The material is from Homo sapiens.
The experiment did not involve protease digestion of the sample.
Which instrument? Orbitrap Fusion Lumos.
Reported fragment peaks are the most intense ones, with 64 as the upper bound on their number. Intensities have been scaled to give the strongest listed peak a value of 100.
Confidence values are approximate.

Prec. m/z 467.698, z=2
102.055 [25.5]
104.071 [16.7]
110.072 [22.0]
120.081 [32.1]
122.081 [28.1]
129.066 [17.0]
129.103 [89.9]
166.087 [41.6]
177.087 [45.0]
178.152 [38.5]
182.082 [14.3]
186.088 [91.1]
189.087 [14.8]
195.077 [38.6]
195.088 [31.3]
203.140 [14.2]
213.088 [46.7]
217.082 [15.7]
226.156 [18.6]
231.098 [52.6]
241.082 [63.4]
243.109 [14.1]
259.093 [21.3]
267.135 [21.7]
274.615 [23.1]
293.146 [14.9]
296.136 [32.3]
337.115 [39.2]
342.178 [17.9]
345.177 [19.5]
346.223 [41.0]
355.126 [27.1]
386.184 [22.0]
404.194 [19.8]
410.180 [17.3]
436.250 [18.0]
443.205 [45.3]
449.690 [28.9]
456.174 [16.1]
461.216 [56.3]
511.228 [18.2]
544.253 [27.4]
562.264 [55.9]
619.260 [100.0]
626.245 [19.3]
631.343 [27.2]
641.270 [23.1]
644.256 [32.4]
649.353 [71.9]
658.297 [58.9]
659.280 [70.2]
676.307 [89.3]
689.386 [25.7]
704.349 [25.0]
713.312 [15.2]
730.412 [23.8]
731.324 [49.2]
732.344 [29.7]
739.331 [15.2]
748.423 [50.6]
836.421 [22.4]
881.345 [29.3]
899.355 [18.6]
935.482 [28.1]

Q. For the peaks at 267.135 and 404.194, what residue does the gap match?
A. They sit 137.059 apart, and that matches histidine (H) (residue mass 137.059).

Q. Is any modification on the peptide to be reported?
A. None to report.

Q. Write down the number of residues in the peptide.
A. 8 residues.

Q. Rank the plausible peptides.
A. EENTGHTF [99%]

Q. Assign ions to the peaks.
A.
m/z 102.06: a1
m/z 110.07: Imm-H
m/z 120.08: Imm-F
m/z 166.09: y1
m/z 231.10: a2
m/z 241.08: b2-H2O
m/z 259.09: b2
m/z 267.14: y2
m/z 296.14: internal TGH
m/z 355.13: b3-H2O
m/z 386.18: y3-H2O
m/z 404.19: y3
m/z 410.18: internal NTGH
m/z 443.21: y4-H2O
m/z 456.17: b4-H2O
m/z 461.22: y4
m/z 544.25: y5-H2O
m/z 562.26: y5
m/z 658.30: y6-H2O
m/z 659.28: y6-NH3
m/z 676.31: y6

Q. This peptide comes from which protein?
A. Alpha-ketoglutarate-dependent dioxygenase alkB homolog 3 (ALKBH3, Q96Q83), residues 166 to 173.

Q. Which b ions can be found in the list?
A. b2.

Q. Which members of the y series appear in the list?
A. y1, y2, y3, y4, y5 and y6.

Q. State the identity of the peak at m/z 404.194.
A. m/z: 404.194 | Ion: y3 | Description: the last 3 residues (HTF), charge 1+